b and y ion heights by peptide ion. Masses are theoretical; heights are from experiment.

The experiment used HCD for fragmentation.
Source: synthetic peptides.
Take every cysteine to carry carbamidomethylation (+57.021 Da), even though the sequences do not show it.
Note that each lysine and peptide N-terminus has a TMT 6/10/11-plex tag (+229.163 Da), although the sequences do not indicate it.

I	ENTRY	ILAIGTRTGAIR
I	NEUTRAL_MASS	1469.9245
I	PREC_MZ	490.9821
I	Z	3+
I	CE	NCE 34
| m/z (Th) | INTENSITY | ion |
| ----- | ----- | ----- |
| 175.119 | 959 | y1 |
| 259.158 | 20 | y5^2+ |
| 288.203 | 40 | y2 |
| 337.209 | 30 | y6^2+ |
| 343.254 | 250 | b1 |
| 359.240 | 30 | y3 |
| 387.733 | 30 | y7^2+ |
| 416.262 | 240 | y4 |
| 456.338 | 330 | b2 |
| 472.785 | 70 | y9^2+ |
| 477.819 | 230 | b7^2+ |
| 508.304 | 160 | y10^2+ |
| 517.309 | 460 | y5 |
| 527.375 | 999 | b3 |
| 556.853 | 110 | b9^2+ |
| 564.846 | 460 | y11^2+ |
| 592.372 | 879 | b10^2+ |
| 640.460 | 180 | b4 |
| 648.914 | 589 | b11^2+ |
| 673.410 | 30 | y6 |
| 697.481 | 130 | b5 |
| 798.529 | 30 | b6 |
| 1112.699 | 20 | b9 |
END

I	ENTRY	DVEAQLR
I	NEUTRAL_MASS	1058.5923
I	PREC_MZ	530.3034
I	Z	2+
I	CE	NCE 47
| m/z (Th) | INTENSITY | ion |
| ----- | ----- | ----- |
| 175.119 | 999 | y1 |
| 288.203 | 110 | y2 |
| 345.197 | 569 | b1 |
| 416.262 | 210 | y3 |
| 444.266 | 370 | b2 |
| 487.299 | 330 | y4 |
| 573.308 | 979 | b3 |
| 616.341 | 190 | y5 |
| 644.345 | 500 | b4 |
| 715.410 | 390 | y6 |
| 772.404 | 200 | b5 |
END

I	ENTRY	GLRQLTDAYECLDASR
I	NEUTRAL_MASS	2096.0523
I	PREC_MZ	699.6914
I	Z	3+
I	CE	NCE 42
| m/z (Th) | INTENSITY | ion |
| ----- | ----- | ----- |
| 175.119 | 689 | y1 |
| 262.151 | 110 | y2 |
| 278.692 | 220 | b3^2+ |
| 287.192 | 80 | b1 |
| 333.188 | 969 | y3 |
| 342.721 | 80 | b4^2+ |
| 399.263 | 40 | b5^2+ |
| 400.276 | 150 | b2 |
| 448.215 | 140 | y4 |
| 507.301 | 999 | b7^2+ |
| 542.819 | 260 | b8^2+ |
| 556.377 | 120 | b3 |
| 561.299 | 90 | y5 |
| 624.351 | 230 | b9^2+ |
| 688.872 | 280 | b10^2+ |
| 721.330 | 230 | y6 |
| 768.888 | 100 | b11^2+ |
| 797.519 | 40 | b5 |
| 850.372 | 140 | y7 |
| 882.943 | 40 | b13^2+ |
| 1084.473 | 180 | y9 |
| 1199.500 | 60 | y10 |
END

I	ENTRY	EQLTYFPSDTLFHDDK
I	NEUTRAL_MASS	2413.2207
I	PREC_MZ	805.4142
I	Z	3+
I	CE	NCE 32
| m/z (Th) | INTENSITY | ion |
| ----- | ----- | ----- |
| 359.213 | 100 | b1 |
| 372.198 | 879 | y4^2+ |
| 376.276 | 649 | y1 |
| 445.732 | 350 | y5^2+ |
| 487.271 | 160 | b2 |
| 491.303 | 450 | y2 |
| 502.274 | 100 | y6^2+ |
| 552.798 | 210 | y7^2+ |
| 600.355 | 210 | b3 |
| 606.330 | 889 | y3 |
| 610.311 | 40 | y8^2+ |
| 653.827 | 10 | y9^2+ |
| 701.403 | 390 | b4 |
| 702.354 | 290 | y10^2+ |
| 743.389 | 829 | y4 |
| 775.888 | 100 | y11^2+ |
| 864.466 | 709 | b5 |
| 890.457 | 549 | y5 |
| 904.956 | 30 | b13^2+ |
| 907.944 | 20 | y13^2+ |
| 962.470 | 50 | b14^2+ |
| 1003.541 | 90 | y6 |
| 1011.535 | 999 | b6 |
| 1019.983 | 50 | b15^2+ |
| 1104.589 | 50 | y7 |
| 1108.588 | 10 | b7 |
| 1195.620 | 30 | b8 |
| 1219.616 | 30 | y8 |
| 1306.648 | 50 | y9 |
| 1310.647 | 130 | b9 |
| 1403.700 | 150 | y10 |
| 1411.694 | 90 | b10 |
| 1524.778 | 70 | b11 |
| 1550.769 | 20 | y11 |
| 1671.847 | 60 | b12 |
END